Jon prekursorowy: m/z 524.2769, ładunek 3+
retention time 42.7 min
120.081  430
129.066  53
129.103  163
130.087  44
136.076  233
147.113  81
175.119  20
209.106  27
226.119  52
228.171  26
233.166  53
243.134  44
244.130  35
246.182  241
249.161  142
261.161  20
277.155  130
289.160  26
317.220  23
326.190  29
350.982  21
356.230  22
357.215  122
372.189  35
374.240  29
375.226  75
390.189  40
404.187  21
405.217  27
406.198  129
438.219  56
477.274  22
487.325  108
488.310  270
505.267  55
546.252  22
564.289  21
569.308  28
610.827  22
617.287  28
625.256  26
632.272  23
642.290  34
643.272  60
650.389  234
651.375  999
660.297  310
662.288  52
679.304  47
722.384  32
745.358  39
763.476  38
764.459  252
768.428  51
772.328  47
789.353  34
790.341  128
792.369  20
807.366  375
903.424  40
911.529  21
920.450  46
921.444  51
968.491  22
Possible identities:
  GADKSSNFLYLQ[Deamidated]VK (confidence 99%)
Chemical formula: C71H111N17O23; Matched intensity: 79%; Bond coverage: 11 of 13; Protein: Protein HTATIP2 (HTATIP2, Q9BUP3); Location: 134-147; Taxon: Homo sapiens; Measured neutral mass: 1569.809 Da; Residues the ladder does not order: D3-K4
Identified fragments: F immonium at 120.081, b(2) at 129.066, y(1)-H2O at 129.103, y(1)-NH3 at 130.087, Y immonium at 136.076, y(1) at 147.113, y(2)-H2O at 228.171, int FL-CO at 233.166, int LQ[Deamidated] at 243.134, int DK at 244.130, y(2) at 246.182, int LY-CO at 249.161, int FL at 261.161, int LY at 277.155, y(5)(2+) at 326.190, y(3)-H2O at 357.215, b(4) at 372.189, y(3) at 375.226, b(8)(2+) at 404.187, int YLQ[Deamidated] at 406.198, y(4) at 488.310, y(13)(3+) at 505.267, b(6) at 546.252, b(7)-H2O at 642.290, b(7)-NH3 at 643.272, y(5) at 651.375, b(7) at 660.297, y(6) at 764.459, b(8)-H2O at 789.353, b(8)-NH3 at 790.341, b(8) at 807.366, b(9)-NH3 at 903.424, y(7) at 911.529, b(9) at 920.450

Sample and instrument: The sample derives from Homo sapiens. The protease here was trypsin. Peptide fragmentation: HCD.